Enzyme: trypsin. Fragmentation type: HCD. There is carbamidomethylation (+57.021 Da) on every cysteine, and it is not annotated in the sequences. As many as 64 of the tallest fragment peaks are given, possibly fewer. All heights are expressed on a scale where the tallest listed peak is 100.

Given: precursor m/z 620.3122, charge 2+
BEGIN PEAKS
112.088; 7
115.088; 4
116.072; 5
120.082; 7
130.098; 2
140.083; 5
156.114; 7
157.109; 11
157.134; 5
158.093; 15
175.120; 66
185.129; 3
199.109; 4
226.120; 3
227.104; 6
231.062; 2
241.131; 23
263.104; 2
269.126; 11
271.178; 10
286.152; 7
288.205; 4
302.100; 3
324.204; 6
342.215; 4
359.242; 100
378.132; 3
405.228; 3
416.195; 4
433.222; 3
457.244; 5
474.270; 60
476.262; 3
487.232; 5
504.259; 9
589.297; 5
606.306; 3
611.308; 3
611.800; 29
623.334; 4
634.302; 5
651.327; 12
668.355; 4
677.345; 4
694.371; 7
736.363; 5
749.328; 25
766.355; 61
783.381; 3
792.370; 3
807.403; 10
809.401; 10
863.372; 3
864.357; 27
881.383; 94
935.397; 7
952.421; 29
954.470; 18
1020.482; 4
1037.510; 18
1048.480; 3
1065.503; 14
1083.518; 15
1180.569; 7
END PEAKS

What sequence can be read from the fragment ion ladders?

A precursor at m/z 620.3122 with charge 2+ means a neutral mass of 1238.610 Da.

The y series goes from the C-terminus, and its starting value is water plus a proton (19.018):
y1 175.120: +156.102 = R
y2 288.205: +113.085 = L/I
y3 359.242: +71.037 = A
y4 474.270: +115.028 = D
y5 589.297: +115.027 = D
y6 736.363: +147.066 = F
y7 807.403: +71.040 = A
y8 954.470: +147.067 = F
y9 1083.518: +129.048 = E
Interval from the last y ion to the full peptide (MH+): 156.10 = R

b series | from N-terminus | start H+ (1.007):
b2 286.152: +285.145 = a gap that fits E + R, or V + W (order open)
b3 433.222: +147.070 = F
b4 504.259: +71.037 = A
b5 651.327: +147.068 = F
b6 766.355: +115.028 = D
b7 881.383: +115.028 = D
b8 952.421: +71.038 = A
b9 1065.503: +113.082 = L/I
From the final b ion to the full peptide (MH+, water subtracted): 156.10 = R

Sequence matched: REFAFDDALR (theoretical mass 1238.604 Da). Note that the steps do not separate L from I.

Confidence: 99%
Assignments: y1 = 175.12, y2 = 288.21, y3 = 359.24, y4 = 474.27, y5 = 589.30, y6 = 736.36, y7 = 807.40, y8 = 954.47, y9 = 1083.52, b2 = 286.15, b3 = 433.22, b4 = 504.26, b5 = 651.33, b6 = 766.36, b7 = 881.38, b8 = 952.42, b9 = 1065.50, y1-H2O = 157.11, y1-NH3 = 158.09, y2-NH3 = 271.18, y3-NH3 = 342.22, y4-NH3 = 457.24, b2-NH3 = 269.13, b3-NH3 = 416.20, b4-NH3 = 487.23, b5-NH3 = 634.30, b6-NH3 = 749.33, b7-H2O = 863.37, b7-NH3 = 864.36, b8-NH3 = 935.40, b9-NH3 = 1048.48, a3 = 405.23, a4 = 476.26, a5 = 623.33, a9 = 1037.51, precursor-H2O++ = 611.31, precursor-NH3++ = 611.80, internal AL-CO = 157.13, internal AL = 185.13, internal DD = 231.06, internal FD = 263.10, internal DDA = 302.10, internal FDD = 378.13, R-NH3 immonium = 112.09, F immonium = 120.08